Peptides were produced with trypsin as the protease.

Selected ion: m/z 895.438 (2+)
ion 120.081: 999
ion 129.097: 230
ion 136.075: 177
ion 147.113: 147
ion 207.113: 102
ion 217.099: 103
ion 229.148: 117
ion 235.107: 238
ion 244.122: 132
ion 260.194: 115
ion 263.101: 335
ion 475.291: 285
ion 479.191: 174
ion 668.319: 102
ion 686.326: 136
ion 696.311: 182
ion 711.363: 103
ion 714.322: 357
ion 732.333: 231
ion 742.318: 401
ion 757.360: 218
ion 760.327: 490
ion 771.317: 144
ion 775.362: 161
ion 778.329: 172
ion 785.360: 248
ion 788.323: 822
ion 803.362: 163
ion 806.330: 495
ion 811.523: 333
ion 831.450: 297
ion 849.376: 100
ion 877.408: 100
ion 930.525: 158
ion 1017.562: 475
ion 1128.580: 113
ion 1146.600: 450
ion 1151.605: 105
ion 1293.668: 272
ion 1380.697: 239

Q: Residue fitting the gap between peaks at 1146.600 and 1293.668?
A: Here the gap is 147.068, a match for phenylalanine (F) with its residue mass of 147.068.

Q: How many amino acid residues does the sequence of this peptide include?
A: A total of 15 residues.

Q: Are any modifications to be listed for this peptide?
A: No modification to report.

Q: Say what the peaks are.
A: 120.081 (F immonium), 147.113 (y1), 235.107 (a2), 260.194 (y2), 263.101 (b2), 475.291 (y4), 479.191 (b4-H2O), 831.450 (y7), 930.525 (y8), 1017.562 (y9), 1128.580 (y10-H2O), 1146.600 (y10), 1293.668 (y11), 1380.697 (y12)

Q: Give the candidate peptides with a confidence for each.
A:
  FDFSFESVNEISQLK (0.99)

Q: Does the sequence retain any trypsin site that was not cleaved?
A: None present.